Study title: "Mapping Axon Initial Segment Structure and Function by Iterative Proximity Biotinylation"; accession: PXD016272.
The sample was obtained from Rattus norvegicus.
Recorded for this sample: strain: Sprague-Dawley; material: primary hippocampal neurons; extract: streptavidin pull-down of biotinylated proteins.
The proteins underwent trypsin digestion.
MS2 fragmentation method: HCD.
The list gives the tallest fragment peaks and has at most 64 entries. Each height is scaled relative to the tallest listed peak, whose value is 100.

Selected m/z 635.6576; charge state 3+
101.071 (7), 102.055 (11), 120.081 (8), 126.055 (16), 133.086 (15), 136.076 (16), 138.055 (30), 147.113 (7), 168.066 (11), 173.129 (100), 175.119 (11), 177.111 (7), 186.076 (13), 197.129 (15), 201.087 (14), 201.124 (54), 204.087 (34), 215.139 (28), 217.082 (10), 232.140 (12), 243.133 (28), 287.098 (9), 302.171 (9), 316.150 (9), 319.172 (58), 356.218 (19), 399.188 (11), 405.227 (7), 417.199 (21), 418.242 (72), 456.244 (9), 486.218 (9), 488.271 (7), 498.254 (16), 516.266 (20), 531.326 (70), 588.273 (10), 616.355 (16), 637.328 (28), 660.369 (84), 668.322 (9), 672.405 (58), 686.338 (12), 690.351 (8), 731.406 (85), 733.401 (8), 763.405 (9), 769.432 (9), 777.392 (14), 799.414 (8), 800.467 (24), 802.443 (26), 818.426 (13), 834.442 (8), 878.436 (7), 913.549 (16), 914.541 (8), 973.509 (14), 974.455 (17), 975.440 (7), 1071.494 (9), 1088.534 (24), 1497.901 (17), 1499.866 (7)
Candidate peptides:
  TVTDVSTIDGNAAELVSGR - very strong
Mods: none
Theoretical neutral mass: 1903.9487 Da
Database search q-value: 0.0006
Neutral mass: 1903.951 Da
Residues whose order the peaks leave open: T1-V2, S6-I8, G10-N11
Fragment assignments: a2 173.129; y7 731.406; y6 660.369; y4 418.242; y5 531.326; y3 319.172; b2 201.124; internal EL 243.133; internal TI 215.139; y8 802.443; y11 1088.534; b4 417.199; b5 516.266; b5-H2O 498.254; internal TI-H2O 197.129; y10 973.509; internal AE 201.087; b7-H2O 686.338; y2 232.140; y1 175.119; b4-H2O 399.188; imm. E 102.055; internal TD 217.082; internal VTD 316.150; internal DGN 287.098; b3 302.171; b8-H2O 799.414; a5 488.271